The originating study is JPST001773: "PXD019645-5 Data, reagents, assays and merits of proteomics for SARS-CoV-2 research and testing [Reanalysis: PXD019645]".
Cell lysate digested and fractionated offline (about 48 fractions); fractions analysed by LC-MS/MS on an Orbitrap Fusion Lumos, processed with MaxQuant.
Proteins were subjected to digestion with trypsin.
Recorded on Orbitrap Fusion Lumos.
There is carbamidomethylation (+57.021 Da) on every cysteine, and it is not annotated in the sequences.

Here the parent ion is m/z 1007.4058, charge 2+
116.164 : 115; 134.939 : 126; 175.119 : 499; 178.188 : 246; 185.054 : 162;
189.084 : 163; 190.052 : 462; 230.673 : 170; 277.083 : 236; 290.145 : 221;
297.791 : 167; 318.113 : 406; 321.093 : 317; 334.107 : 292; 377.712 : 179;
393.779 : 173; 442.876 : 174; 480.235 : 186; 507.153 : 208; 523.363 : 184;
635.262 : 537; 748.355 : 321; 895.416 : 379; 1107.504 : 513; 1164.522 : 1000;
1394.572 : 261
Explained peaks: [(175.119, "y1 +R"), (290.145, "y2 +D"), (635.262, "y5 +SEE"), (748.355, "y6 +L"), (895.416, "y7 +F"), (1107.504, "y9 +PD"), (1164.522, "y10 +G"), (1394.572, "y12 +DD"), (190.052, "b1 +(ac)-M(ox)"), (321.093, "b2 +M"), (507.153, "b4 +EG"), (318.113, "int(MEG)")]
Proposed sequence: (ac)-M(ox)MEGLDDGPDFLSEEDR
Assignment confidence: moderate
Other contenders: (ac)-MM(ox)EGLDDGPDFLSEEDR - very low
Neutral mass: 2012.797 Da